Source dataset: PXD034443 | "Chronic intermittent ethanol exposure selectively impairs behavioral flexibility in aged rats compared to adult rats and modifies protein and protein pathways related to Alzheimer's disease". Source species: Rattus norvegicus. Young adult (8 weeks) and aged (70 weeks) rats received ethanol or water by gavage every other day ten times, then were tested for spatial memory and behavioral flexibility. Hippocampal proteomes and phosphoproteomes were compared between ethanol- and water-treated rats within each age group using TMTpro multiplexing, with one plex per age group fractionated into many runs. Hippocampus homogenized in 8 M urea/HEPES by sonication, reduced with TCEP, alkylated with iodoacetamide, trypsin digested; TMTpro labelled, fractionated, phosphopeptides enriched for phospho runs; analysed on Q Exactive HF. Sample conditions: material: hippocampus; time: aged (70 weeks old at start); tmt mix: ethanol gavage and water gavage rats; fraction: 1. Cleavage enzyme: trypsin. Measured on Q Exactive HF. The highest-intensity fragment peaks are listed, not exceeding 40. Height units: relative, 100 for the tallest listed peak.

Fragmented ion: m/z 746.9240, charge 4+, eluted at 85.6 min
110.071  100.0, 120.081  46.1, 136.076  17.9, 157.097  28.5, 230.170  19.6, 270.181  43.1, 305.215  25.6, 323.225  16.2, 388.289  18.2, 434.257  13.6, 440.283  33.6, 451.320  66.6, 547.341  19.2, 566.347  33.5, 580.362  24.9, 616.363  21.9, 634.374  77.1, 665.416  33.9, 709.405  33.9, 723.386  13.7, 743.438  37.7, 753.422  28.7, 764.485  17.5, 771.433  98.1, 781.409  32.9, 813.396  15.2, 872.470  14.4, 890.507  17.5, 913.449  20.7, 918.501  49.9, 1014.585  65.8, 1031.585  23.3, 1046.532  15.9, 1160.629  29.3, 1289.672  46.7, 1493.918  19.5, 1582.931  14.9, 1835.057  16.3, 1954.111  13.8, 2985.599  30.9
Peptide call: (+304.21)-ELSHFLEEIK(+304.21)EQEVVDK(+304.21) (almost certain, 99%)
Modifications: a TMTpro tag on the N-terminus, a TMTpro tag on K10 and a TMTpro tag on K17
Matched intensity: 64%
Bonds covered: 14 of 16
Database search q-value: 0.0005
Protein: Protein S100-B (S100b, P04631)
Protein positions: 40-56
Organism: Rattus norvegicus
Peptide ends: one end was not made by the enzyme
Residues whose order the peaks leave open: E11-E13
Ions assigned: Imm-H 110.07 | Imm-F 120.08 | cleaved tag 305.22 | b(1)+ 434.26 | y(1)+ 451.32 | b(2)+ 547.34 | y(2)+ 566.35 | b(3)-H2O+ 616.36 | b(3)+ 634.37 | y(3)+ 665.42 | a(4)+ 743.44 | b(4)-H2O+ 753.42 | y(4)+ 764.49 | b(4)+ 771.43 | a(5)+ 890.51 | b(5)+ 918.50 | b(6)+ 1031.59 | b(7)+ 1160.63 | b(8)+ 1289.67 | y(8)+ 1582.93 | b(10)+ 1835.06 | y(11)+ 1954.11